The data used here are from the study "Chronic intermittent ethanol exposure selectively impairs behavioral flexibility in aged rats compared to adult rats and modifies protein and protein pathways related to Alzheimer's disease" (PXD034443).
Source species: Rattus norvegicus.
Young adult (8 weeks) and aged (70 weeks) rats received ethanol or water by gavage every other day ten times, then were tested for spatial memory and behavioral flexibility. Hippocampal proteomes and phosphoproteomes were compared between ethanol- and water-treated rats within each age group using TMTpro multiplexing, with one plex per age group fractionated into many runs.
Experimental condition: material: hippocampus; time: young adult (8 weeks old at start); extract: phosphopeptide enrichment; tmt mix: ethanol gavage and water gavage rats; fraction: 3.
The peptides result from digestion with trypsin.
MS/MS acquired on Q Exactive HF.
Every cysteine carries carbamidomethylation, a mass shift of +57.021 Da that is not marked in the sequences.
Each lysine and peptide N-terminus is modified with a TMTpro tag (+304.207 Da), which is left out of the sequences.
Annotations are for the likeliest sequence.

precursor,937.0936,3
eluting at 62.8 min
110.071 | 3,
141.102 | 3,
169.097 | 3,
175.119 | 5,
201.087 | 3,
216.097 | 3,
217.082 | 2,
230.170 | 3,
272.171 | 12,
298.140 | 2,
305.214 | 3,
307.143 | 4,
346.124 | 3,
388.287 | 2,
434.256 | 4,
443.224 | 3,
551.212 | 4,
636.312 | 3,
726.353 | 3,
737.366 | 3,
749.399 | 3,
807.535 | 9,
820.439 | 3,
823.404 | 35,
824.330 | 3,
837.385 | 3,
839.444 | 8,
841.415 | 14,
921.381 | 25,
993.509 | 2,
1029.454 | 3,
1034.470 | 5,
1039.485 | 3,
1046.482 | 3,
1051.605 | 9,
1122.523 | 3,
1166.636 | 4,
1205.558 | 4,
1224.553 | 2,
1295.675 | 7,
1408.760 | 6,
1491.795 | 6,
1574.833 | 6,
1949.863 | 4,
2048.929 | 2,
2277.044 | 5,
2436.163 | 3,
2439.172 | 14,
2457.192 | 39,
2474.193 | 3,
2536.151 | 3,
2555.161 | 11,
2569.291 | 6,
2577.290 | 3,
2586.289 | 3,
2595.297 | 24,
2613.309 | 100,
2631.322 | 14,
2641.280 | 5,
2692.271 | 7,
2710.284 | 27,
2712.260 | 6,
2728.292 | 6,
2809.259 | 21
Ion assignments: 175.119 = y1 +R; 807.535 = y4 +TKV; 1051.605 = y6 +ED; 1166.636 = y7 +D; 1295.675 = y8 +E; 1408.760 = y9 +I; 434.256 = b1 +E; 737.366 = b4 +SSE; 1039.485 = b7 +STN; 1491.795 = y10-H3PO4; 1122.523 = b8-H3PO4; 2809.259 = prec; 305.214 = whole tag
Peptide call: ESSESTNT(ph)T(ph)IEDEDTKVR
Estimated confidence: toss-up
Also possible: ESSES(ph)TNTT(ph)IEDEDTKVR, long shot; ESSEST(ph)NTT(ph)IEDEDTKVR, long shot
Organism: Rattus norvegicus
Precursor neutral mass: 2808.259 Da